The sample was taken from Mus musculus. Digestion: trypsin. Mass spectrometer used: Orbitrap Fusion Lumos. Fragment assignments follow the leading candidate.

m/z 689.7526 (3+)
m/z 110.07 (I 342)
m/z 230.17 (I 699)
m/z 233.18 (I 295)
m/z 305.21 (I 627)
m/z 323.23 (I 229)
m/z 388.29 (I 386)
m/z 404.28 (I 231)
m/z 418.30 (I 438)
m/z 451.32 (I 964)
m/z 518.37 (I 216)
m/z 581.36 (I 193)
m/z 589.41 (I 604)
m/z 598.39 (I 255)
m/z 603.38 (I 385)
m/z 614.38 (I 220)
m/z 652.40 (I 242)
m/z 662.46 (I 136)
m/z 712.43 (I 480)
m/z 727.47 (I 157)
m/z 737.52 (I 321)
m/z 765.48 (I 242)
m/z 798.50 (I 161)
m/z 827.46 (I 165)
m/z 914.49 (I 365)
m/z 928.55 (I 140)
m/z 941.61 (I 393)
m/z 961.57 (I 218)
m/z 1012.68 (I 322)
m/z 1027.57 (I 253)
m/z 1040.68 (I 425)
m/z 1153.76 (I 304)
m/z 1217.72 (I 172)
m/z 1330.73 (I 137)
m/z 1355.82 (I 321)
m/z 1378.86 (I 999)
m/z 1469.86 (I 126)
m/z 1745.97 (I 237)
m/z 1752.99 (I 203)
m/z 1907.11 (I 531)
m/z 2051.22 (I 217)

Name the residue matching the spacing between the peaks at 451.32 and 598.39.
Difference 147.07, in line with phenylalanine (F) (residue mass 147.07).

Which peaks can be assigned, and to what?
451.32  y1 +K(tmtpro)
598.39  y2 +F
712.43  y3 +N
827.46  y4 +D
914.49  y5 +S
1027.57  y6 +L
1330.73  y9 +FGV
737.52  b1 +(tmtpro)-K(tmtpro)
941.61  b3 +FG
1040.68  b4 +V
1153.76  b5 +L
1355.82  b7 +SD
1469.86  b8 +N
581.36  y2-17
1012.68  a4
305.21  cleaved tag

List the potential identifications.
(tmtpro)-K(tmtpro)FGVLSDNFK(tmtpro) (0.99)

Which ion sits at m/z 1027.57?
At m/z 1027.57 the ion is y6, which denotes the last 6 residues (LSDNFK), charge 1+.

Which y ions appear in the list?
y1, y2, y3, y4, y5, y6 and y9.